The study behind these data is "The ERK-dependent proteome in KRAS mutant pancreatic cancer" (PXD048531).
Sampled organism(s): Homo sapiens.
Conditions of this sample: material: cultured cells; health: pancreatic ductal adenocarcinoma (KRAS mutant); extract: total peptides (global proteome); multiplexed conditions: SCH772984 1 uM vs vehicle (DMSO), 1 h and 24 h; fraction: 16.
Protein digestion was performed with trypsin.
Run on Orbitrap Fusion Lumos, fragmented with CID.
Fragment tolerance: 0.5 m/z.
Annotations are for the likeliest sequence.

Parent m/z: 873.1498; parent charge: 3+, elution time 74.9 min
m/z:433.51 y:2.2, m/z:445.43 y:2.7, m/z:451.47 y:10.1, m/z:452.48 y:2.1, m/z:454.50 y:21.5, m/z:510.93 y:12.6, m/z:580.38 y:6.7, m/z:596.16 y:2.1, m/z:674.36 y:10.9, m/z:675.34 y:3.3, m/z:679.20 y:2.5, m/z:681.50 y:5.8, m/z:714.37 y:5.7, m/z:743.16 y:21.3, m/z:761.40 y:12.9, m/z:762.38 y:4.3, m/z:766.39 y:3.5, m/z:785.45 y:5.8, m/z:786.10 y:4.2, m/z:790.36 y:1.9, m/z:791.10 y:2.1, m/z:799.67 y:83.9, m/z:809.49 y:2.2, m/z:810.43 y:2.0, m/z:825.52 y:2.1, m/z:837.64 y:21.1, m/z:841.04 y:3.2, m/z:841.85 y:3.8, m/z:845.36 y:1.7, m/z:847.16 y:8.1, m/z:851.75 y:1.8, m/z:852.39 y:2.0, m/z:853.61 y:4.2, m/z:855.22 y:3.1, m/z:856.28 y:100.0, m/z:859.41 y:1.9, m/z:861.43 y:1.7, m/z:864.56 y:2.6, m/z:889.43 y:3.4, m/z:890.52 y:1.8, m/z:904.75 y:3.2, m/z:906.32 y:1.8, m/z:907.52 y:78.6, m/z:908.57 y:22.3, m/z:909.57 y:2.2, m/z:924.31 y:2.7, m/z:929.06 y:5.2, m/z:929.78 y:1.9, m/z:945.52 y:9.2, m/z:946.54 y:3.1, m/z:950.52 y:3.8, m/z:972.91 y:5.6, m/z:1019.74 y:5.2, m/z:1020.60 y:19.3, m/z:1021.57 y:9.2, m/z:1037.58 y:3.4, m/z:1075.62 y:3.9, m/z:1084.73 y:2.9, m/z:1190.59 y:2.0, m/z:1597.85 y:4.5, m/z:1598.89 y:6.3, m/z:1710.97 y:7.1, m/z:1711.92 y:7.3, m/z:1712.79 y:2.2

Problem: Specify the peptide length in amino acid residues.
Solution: 19 amino acid residues.

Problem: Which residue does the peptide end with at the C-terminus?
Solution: Residue: lysine (K).

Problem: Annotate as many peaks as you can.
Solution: 451.47 [y(1)] | 580.38 [y(2)] | 681.50 [y(3)] | 907.52 [y(5)] | 454.50 [y(5)^2] | 1020.60 [y(6)] | 510.93 [y(6)^2] | 929.06 [y(15)^2] | 674.36 [b(3)] | 761.40 [b(4)] | 945.52 [b(6)] | 714.37 [b(11)^2] | 743.16 [b(12)^2] | 1597.85 [b(13)] | 799.67 [b(13)^2] | 1710.97 [b(14)] | 856.28 [b(14)^2] | 904.75 [b(15)^2] | 1019.74 [b(17)^2] | 889.43 [y(5)-18] | 847.16 [b(14)-18^2] | 452.48 [y(1) isotope] | 675.34 [b(3) isotope] | 762.38 [b(4) isotope] | 908.57 [y(5) isotope] | 946.54 [b(6) isotope] | 1021.57 [y(6) isotope] | 1711.92 [b(14) isotope]

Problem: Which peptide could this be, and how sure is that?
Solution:
  (+304.21)-QQLSPSPGQEAGILPETEK(+304.21)	99%